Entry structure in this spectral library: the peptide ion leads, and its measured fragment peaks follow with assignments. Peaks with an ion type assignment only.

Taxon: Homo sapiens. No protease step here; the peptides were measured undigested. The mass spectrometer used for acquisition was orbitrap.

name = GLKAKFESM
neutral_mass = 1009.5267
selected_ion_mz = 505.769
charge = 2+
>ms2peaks
84.082 <26%> [immonium K-NH3]
86.097 <77%> [immonium L/I]
102.056 <6%> [immonium E]
104.054 <17%> [immonium M]
120.082 <19%> [immonium F]
143.118 <90%> [a2+]
150.059 <47%> [y1+]
171.114 <17%> [b2+]
237.091 <47%> [y2+]
299.208 <5%> [b3+]
352.236 <5%> [b4-H2O+]
370.246 <6%> [b4+]
412.205 <23%> [y7-NH3++]
476.251 <5%> [internal AKFE]
498.340 <7%> [b5+]
513.206 <7%> [y4+]
712.336 <59%> [y6+]
840.429 <100%> [y7+]
861.483 <6%> [b8+]
1010.530 <78%> [precursor+]
Confidence: confident

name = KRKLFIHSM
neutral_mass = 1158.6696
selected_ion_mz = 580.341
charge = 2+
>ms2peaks
84.081 <9%> [immonium K-NH3]
86.097 <14%> [immonium L/I]
110.071 <50%> [immonium H]
120.081 <3%> [immonium F]
150.059 <2%> [y1+]
237.090 <3%> [y2+]
374.147 <5%> [y3+]
505.814 <15%> [b8++]
571.830 <5%> [precursor-NH3++]
673.444 <4%> [b5+]
758.535 <6%> [a6+]
786.531 <6%> [b6+]
895.597 <29%> [a7+]
923.592 <77%> [b7+]
1159.670 <100%> [precursor+]
Confidence: confident

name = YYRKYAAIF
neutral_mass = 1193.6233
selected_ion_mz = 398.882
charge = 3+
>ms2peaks
84.082 <3%> [immonium K-NH3]
86.097 <48%> [immonium L/I]
120.081 <100%> [immonium F]
136.076 <34%> [immonium Y]
166.087 <59%> [y1+]
299.139 <8%> [a2+]
378.695 <3%> [b5-H2O++]
423.220 <2%> [b6++]
746.398 <3%> [a5+]
774.390 <3%> [b5+]
817.435 <14%> [a6+]
845.431 <6%> [b6+]
888.472 <40%> [a7+]
916.469 <32%> [b7+]
Confidence: confident

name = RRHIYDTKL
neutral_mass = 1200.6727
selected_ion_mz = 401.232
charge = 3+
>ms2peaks
84.082 <18%> [immonium K-NH3]
86.097 <29%> [immonium L/I]
110.072 <3%> [immonium H]
132.102 <10%> [y1+]
136.076 <4%> [immonium Y]
212.140 <1%> [internal TK-H2O]
230.150 <4%> [internal TK]
313.210 <2%> [b2+]
361.245 <3%> [y3+]
395.231 <3%> [precursor-H2O+++]
433.243 <3%> [b3-NH3+]
726.416 <3%> [b5+]
824.419 <12%> [b6-NH3+]
841.443 <100%> [b6+]
914.496 <4%> [a7+]
924.479 <14%> [b7-H2O+]
942.490 <15%> [b7+]
1053.565 <3%> [b8-NH3+]
1070.585 <31%> [b8+]
Confidence: confident